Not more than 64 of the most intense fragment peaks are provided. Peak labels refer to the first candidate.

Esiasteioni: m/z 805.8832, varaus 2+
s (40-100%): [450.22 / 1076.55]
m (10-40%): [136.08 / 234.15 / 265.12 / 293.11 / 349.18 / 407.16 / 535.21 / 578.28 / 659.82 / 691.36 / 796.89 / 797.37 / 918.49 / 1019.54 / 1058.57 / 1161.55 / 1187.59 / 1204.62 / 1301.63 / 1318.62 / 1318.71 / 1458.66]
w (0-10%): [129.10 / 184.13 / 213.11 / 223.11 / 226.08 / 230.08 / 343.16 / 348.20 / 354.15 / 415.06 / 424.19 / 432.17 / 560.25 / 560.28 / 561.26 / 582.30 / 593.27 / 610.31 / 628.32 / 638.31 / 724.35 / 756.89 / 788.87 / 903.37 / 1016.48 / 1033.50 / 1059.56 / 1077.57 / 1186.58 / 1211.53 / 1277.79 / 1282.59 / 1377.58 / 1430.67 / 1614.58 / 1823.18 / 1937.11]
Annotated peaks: y4 = 450.22; y5 = 578.28; y6 = 691.36; y8 = 918.49; y9 = 1019.54; y10 = 1076.55; y11 = 1204.62; y13^2 = 724.35; b2 = 293.11; b3 = 407.16; b4 = 535.21; b9 = 1033.50; b10 = 1161.55; y5-17 = 561.26; y11-18 = 1186.58; y11-17 = 1187.59; y12-17 = 1301.63; y13-17 = 1430.67; b8-17 = 903.37; b9-17 = 1016.48; a2 = 265.12; p-18^2 = 796.89; p-17^2 = 797.37; int(QTDS) = 432.17; immonium Y = 136.08
Assignment: YENQGTNLLQTDSK
Confidence: confident
Chemical formula: C67H107N19O27 | Theoretical neutral mass: 1609.7584 Da | Bond coverage: 9 of 13 | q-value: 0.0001 | Neutral mass: 1609.752 Da

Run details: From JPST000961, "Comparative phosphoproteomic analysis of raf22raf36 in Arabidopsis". Organism: Arabidopsis thaliana. The study examines how the Raf-like kinases Raf36 and Raf22, which act downstream of SnRK2 kinases, shape abscisic acid (ABA) signalling in Arabidopsis. Phosphoproteomes of wild-type and raf22raf36-1 double mutant plants were compared to find proteins phosphorylated downstream of these kinases. Digest: trypsin. Mass spectrometer used: TripleTOF 5600.